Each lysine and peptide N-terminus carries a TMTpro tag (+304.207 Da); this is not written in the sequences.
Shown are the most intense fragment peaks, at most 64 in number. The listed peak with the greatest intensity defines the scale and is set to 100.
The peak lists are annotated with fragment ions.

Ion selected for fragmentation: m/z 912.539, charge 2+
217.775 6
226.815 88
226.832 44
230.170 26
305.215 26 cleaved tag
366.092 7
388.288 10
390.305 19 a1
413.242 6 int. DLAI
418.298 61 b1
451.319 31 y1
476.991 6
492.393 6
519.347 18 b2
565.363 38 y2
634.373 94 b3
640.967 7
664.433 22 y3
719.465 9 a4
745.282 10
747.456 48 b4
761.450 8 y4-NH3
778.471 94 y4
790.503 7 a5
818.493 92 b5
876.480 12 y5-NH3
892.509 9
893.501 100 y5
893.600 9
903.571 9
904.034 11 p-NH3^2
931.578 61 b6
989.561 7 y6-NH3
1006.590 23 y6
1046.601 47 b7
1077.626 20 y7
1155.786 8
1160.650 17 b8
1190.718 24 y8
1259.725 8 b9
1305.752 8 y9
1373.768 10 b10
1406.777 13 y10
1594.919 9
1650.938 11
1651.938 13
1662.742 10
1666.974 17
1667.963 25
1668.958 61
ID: LTDLAIN[Deamidated]NVNK
Conf.: low, 50%
Other contenders: LTDLALN[Deamidated]NVNK (low, 50%)
These differ only by I and L, which have the same mass.

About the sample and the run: Proteolysis: trypsin. Mass spectrometer: Orbitrap Fusion Lumos.